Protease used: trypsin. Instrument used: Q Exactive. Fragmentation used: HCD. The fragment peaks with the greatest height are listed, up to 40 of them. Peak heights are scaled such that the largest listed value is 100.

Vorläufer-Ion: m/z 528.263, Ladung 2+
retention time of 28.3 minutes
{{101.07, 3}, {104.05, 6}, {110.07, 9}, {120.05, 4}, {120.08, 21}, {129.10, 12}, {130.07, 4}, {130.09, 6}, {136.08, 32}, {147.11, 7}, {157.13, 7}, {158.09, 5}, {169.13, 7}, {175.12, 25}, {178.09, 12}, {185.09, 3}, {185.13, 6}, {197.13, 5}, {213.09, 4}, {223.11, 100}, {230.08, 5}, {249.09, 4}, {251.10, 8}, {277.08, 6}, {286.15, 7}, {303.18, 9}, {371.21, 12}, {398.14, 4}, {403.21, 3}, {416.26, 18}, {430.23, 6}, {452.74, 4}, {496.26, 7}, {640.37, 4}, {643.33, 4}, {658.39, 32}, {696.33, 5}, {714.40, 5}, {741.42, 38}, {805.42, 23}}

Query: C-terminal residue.
R (arginine).

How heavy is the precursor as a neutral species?
1054.511 Da. Working: subtract the proton mass 1.00728 from the m/z, then multiply by 2.

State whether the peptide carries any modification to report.
The answer is yes: oxidation on M3.

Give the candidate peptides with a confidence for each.
SYM(ox)ELLQR
Certainty: 99%

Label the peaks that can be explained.
101.07	Q immonium
104.05	M immonium
136.08	Y immonium
158.09	y1-NH3
175.12	y1
223.11	a2
249.09	int(M(ox)E-CO)
251.10	b2
277.08	int(M(ox)E)
286.15	y2-NH3
303.18	y2
371.21	y6-CH4SO^2+
398.14	b3
403.21	y6^2+
416.26	y3
496.26	precursor-CH4SO^2+
640.37	y5-H2O
658.39	y5
741.42	y6-CH4SO
805.42	y6

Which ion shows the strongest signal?
The identity of the m/z 223.11 peak is a2: the first 2 residues (SY), charge 1+, minus CO.

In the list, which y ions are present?
y1, y2, y3, y5 and y6.

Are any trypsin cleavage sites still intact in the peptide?
Missed sites: 0.